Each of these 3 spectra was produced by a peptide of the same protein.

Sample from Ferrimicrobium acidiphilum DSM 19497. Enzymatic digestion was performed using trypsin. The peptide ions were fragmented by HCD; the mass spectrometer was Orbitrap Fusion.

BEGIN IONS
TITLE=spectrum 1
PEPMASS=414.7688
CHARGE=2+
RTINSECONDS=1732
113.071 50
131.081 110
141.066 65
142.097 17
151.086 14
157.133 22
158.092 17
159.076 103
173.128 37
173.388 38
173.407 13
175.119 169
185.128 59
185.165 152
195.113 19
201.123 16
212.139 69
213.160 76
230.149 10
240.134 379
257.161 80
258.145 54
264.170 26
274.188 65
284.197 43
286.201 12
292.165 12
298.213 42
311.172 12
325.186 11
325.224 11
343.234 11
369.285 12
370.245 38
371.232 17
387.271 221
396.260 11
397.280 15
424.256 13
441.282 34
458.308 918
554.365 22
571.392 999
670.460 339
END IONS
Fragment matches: {"y1": 175.119, "y2": 274.188, "y3": 387.271, "y4": 458.308, "y5": 571.392, "y5(2+)": 286.201, "y6": 670.460, "b2": 159.076, "b3": 258.145, "b4": 371.232, "y1-NH3": 158.092, "y2-NH3": 257.161, "y3-NH3": 370.245, "y4-NH3": 441.282, "y5-NH3": 554.365, "b2-H2O": 141.066, "b3-H2O": 240.134, "b5-H2O": 424.256, "a2": 131.081, "a3": 230.149, "a4": 343.234, "internal LA-CO": 157.133, "internal TV-CO": 173.128, "internal LA": 185.128, "internal VL-CO": 185.165, "internal TV": 201.123, "internal VL": 213.160, "internal VLA": 284.197, "internal LAL": 298.213, "internal VLAL": 397.280}
Candidates: {"GTVLALVR": "99%"}

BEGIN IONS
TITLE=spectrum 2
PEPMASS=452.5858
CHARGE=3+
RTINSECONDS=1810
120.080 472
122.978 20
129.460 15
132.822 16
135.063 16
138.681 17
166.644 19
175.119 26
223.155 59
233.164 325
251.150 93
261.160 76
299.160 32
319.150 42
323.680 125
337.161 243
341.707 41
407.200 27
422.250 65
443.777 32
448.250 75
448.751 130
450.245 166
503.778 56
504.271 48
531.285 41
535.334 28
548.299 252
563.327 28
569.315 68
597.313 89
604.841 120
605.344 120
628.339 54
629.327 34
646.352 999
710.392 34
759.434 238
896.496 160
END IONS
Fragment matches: {"y1": 175.119, "y4": 448.250, "y6": 646.352, "y6(2+)": 323.680, "y7": 759.434, "y8": 896.496, "y8(2+)": 448.751, "y10(2+)": 548.299, "y11(2+)": 604.841, "b2": 261.160, "b5": 597.313, "b5(2+)": 299.160, "b6": 710.392, "y5-H2O": 531.285, "y6-H2O": 628.339, "y6-NH3": 629.327, "y9-H2O(2+)": 503.778, "y9-NH3(2+)": 504.271, "a2": 233.164, "a5": 569.315, "internal HL-CO": 223.155, "internal HL": 251.150, "internal AQH": 337.161, "internal LAQH": 450.245, "imm F": 120.080, "y11(2+) 13C": 605.344}
Candidates: {"FLAQHLPTSSVR": "99%"}

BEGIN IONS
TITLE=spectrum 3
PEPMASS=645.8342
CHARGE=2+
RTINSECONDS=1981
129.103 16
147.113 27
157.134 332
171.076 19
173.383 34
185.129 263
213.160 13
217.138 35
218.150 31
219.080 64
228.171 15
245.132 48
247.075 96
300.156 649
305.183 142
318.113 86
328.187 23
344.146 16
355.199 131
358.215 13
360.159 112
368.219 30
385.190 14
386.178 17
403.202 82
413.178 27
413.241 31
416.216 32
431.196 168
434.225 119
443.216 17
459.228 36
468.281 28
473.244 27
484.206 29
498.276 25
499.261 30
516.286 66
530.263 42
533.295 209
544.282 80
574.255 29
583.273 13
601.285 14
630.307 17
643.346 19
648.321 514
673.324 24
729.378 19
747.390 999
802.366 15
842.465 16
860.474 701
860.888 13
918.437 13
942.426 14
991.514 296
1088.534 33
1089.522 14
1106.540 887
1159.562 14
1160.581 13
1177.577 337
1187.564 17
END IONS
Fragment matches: {"y1": 147.113, "y2": 218.150, "y3": 305.183, "y4": 434.225, "y5": 533.295, "y6": 648.321, "y7": 747.390, "y8": 860.474, "y9": 991.514, "y10": 1106.540, "y11": 1177.577, "b2": 185.129, "b3": 300.156, "b4": 431.196, "b5": 544.282, "b6": 643.346, "y1-H2O": 129.103, "y4-H2O": 416.216, "y6-H2O": 630.307, "y7-H2O": 729.378, "y8-H2O": 842.465, "y10-H2O": 1088.534, "y10-NH3": 1089.522, "y11-H2O": 1159.562, "a2": 157.134, "a4": 403.202, "a5": 516.286, "internal LV": 213.160, "internal ML-CO": 217.138, "internal DM-CO": 219.080, "internal ML": 245.132, "internal DM": 247.075, "internal ADM": 318.113, "internal LVD": 328.187, "internal DVE": 344.146, "internal DML": 360.159, "internal VDVE": 443.216, "internal DMLV": 459.228}
Candidates: {"LADMLVDVESAK": "99%"}

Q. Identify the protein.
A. Acyl-CoA dehydrogenase (acdA1, A0A0D8FY89).

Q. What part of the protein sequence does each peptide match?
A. FLAQHLPTSSVR (23-34), GTVLALVR (176-183), LADMLVDVESAK (276-287).

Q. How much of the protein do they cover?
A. They cover 32 of 373 residues (9%).